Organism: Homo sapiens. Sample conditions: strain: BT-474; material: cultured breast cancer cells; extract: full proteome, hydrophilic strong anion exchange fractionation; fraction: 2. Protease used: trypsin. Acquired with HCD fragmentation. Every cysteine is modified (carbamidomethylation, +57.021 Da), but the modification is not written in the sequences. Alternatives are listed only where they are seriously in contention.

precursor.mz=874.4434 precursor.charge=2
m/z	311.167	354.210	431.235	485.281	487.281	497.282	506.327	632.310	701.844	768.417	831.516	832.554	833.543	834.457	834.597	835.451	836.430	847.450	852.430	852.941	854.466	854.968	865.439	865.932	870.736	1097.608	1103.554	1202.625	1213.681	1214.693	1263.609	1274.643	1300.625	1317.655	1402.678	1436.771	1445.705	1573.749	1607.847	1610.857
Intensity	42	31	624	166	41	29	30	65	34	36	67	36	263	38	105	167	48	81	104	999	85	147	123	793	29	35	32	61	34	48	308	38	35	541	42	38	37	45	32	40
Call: [Carbamyl]-ATIRPWSTFVDQQR
Confidence: 0.99
PTMs: carbamylation on the N-terminus | Formula: C77H118N24O23 | Calculated monoisotopic mass: 1746.8802 Da | Backbone bonds with an ion: 7 of 13
Assignments: 311.167: b3-H2O; 431.235: y3; 485.281: b4; 632.310: y10(2+); 701.844: y11-NH3(2+); 768.417: b6; 865.439: parent-H2O(2+); 865.932: parent-NH3(2+); 1103.554: b9; 1202.625: b10; 1263.609: y10; 1300.625: b11-NH3; 1317.655: b11; 1402.678: y11-NH3; 1445.705: b12; 1573.749: b13